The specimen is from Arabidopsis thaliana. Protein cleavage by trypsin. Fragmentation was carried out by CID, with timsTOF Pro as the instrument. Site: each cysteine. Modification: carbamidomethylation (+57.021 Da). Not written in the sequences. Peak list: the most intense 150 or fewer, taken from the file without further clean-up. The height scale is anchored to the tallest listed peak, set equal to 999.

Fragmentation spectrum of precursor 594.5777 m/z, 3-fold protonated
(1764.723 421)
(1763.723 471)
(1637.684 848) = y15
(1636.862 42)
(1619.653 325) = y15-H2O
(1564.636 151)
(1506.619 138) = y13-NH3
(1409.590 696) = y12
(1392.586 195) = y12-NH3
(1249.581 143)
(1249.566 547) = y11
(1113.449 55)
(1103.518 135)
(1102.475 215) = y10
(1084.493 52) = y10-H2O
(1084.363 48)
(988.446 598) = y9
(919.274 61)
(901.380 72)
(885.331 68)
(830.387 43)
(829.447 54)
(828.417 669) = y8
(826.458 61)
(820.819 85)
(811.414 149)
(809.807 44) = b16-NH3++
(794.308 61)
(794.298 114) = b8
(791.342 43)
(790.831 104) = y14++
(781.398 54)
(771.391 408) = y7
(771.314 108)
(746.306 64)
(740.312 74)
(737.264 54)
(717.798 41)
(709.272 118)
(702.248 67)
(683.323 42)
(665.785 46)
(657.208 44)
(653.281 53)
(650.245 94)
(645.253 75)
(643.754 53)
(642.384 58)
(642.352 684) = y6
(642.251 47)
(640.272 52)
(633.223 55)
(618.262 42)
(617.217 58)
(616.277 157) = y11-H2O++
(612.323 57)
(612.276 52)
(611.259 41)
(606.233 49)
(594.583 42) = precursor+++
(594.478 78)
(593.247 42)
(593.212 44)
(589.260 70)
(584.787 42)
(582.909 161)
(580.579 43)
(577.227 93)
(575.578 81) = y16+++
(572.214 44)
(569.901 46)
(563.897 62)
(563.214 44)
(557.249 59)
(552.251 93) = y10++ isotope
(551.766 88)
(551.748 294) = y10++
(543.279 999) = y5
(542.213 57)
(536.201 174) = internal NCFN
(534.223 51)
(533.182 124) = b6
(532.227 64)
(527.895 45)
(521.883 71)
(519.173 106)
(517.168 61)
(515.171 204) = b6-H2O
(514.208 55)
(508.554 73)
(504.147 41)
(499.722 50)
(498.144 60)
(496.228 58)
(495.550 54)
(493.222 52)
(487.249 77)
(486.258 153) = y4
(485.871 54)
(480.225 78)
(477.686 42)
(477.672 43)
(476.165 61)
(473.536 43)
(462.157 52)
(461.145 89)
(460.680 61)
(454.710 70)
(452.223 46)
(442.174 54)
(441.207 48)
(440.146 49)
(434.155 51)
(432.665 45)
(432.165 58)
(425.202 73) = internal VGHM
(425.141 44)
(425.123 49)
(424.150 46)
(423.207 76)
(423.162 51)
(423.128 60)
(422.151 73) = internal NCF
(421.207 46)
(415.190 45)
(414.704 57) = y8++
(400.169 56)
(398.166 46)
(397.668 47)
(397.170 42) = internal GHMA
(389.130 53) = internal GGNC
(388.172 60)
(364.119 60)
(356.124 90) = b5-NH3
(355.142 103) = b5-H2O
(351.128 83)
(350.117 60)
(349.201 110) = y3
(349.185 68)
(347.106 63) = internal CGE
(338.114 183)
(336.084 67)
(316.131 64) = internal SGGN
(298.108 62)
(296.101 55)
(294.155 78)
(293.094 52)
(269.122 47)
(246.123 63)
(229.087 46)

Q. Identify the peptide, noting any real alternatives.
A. GSGGNCFNCGEVGHMAK (prob. 99%)